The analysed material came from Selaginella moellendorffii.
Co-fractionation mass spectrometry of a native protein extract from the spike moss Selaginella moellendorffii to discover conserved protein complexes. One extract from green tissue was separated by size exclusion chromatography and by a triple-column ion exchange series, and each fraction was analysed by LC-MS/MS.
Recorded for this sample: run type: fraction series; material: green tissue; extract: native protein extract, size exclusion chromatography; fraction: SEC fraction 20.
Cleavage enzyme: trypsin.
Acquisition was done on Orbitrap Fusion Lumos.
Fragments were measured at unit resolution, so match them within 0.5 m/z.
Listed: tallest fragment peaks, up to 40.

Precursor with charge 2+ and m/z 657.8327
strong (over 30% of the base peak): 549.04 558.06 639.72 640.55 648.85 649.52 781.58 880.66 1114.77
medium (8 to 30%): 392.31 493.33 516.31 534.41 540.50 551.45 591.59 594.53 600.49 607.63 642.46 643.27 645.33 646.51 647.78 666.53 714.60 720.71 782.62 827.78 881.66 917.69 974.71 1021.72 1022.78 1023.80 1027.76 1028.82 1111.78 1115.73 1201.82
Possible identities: {"LSSFVDDYLAGK": "firm"}
Modifications: none; Formula: C60H91N13O20; Calculated monoisotopic mass: 1313.6503 Da; Precursor mass error: +0.4 ppm; Intensity explained: 46%; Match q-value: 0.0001; Neutral mass: 1313.651 Da; Residues the ladder does not order: Y8-A10, G11-K12
Fragment annotation: 534.41 b(5) | 551.45 y(5) | 558.06 y(10)^2 | 648.85 precursor-H2O^2 | 666.53 y(6) | 781.58 y(7) | 782.62 y(7) 13C | 880.66 y(8) | 881.66 y(8) 13C | 1027.76 y(9) | 1028.82 y(9) 13C | 1111.78 b(10) | 1114.77 y(10) | 1115.73 y(10) 13C | 1201.82 y(11)